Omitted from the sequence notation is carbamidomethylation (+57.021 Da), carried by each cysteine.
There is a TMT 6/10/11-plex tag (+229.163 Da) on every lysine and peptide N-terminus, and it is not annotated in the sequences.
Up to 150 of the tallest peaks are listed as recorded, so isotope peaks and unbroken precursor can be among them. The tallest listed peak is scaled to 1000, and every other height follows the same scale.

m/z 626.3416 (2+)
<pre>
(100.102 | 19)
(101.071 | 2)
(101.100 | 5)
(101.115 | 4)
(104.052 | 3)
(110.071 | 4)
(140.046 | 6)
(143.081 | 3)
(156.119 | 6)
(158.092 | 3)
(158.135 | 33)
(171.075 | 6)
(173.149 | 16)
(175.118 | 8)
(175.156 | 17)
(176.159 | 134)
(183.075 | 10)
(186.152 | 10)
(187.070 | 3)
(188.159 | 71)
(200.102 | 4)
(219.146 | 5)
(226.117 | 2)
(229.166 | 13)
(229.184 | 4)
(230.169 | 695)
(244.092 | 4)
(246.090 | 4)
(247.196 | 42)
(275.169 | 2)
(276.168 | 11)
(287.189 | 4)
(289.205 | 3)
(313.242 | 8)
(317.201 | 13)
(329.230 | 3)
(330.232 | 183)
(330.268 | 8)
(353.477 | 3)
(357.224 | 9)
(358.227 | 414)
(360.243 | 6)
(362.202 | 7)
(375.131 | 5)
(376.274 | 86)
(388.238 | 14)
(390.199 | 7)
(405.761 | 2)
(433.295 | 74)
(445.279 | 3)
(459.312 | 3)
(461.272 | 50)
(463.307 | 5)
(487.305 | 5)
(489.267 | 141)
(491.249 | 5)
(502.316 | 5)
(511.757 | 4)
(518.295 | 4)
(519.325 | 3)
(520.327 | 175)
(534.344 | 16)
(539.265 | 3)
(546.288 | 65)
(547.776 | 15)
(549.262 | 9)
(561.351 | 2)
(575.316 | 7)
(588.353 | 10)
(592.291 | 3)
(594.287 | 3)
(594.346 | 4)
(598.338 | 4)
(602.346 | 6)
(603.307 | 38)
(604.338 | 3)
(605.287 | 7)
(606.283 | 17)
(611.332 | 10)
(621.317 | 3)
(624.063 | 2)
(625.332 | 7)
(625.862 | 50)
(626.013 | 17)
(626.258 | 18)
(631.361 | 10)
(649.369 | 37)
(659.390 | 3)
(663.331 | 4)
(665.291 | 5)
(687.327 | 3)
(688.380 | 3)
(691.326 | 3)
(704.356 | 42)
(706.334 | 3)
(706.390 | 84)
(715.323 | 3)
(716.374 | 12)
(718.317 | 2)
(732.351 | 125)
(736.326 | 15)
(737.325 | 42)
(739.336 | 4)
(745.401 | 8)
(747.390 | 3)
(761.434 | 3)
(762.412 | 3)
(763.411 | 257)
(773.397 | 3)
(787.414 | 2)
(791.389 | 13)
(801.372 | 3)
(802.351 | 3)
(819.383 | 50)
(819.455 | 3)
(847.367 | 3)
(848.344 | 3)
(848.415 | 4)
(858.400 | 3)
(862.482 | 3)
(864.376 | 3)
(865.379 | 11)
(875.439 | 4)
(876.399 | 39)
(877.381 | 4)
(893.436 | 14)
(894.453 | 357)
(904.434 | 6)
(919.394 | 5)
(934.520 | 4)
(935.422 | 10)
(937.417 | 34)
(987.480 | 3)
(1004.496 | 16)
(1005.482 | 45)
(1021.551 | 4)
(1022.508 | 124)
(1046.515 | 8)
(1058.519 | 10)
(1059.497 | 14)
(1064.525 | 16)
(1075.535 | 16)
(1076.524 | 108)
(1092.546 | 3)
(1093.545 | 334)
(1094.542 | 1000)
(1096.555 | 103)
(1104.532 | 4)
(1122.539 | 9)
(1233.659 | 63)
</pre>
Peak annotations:
y1	376.27
y2	433.30
y3	520.33
y4	649.37
y5	706.39
y6	763.41
y7	894.45
b1	358.23
b2	489.27
b3	546.29
b4	603.31
b5	732.35
b6	819.38
b7	876.40
y3-H2O	502.32
y4-H2O	631.36
y5-H2O	688.38
y6-H2O	745.40
b5-NH3	715.32
b6-H2O	801.37
b6-NH3	802.35
b7-H2O	858.40
a1	330.23
a2	461.27
a3	518.30
a4	575.32
a5	704.36
a6	791.39
int GE	187.07
int GGE	244.09
int MGG	246.09
int MGGE	375.13
imm(Q)	101.07
imm(M)	104.05
whole tag	230.17
Rank 1: QMGGESGK
ID confidence: 99%
Modified residues: only the fixed ones; Molecular formula: C46[13C]8H92N12[15N]2O17S; Theoretical neutral mass: 1250.6695 Da; Error: -0.7 ppm; Intensity explained: 51%; Measured neutral mass: 1250.669 Da; Residues the ladder does not order: none

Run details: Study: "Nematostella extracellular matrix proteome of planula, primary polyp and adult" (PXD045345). Sample species: Nematostella vectensis. Sample details: material: decellularized mesoglea (extracellular matrix). enzyme=trypsin. Spectra from Q Exactive.